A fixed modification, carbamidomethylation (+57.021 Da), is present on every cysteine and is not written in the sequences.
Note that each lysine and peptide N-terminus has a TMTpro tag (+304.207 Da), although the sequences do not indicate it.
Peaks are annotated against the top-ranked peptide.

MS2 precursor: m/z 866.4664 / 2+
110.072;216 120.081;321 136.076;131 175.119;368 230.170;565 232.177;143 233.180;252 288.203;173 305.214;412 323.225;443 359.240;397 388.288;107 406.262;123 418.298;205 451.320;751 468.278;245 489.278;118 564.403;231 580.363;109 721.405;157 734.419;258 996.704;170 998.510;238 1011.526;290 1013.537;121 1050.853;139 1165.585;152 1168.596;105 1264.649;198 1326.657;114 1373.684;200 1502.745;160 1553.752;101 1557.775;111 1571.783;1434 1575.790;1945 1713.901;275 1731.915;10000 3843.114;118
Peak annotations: 175.119 = y1; 288.203 = y2; 489.278 = y4; 1011.526 = y8; 1326.657 = y11; 406.262 = b1; 721.405 = b4; 1731.915 = prec; 120.081 = Imm-F; 305.214 = whole tag
Interpretation: TLSDFFVENSLR
Confidence: 90%
Modifications: only the fixed ones; Chemical formula: C72[13C]7H123N17[15N]2O24; Error: +1.1 ppm; Bonds covered: 5 of 11; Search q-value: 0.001; Protein's organism: Python bivittatus

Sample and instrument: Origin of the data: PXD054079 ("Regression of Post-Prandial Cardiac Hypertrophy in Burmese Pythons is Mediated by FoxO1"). The sample was obtained from Python bivittatus. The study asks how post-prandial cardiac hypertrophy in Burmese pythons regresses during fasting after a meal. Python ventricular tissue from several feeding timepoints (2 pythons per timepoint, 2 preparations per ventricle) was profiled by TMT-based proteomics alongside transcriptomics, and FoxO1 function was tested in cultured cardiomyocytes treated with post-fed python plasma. Sample conditions: material: heart ventricle tissue; mixed: pooled feeding timepoints (TMT multiplex). The proteins were cleaved with trypsin. The instrument used was Q Exactive HF-X. Multiply charged fragments may be listed at their singly charged m/z, since the data were charge-deconvoluted.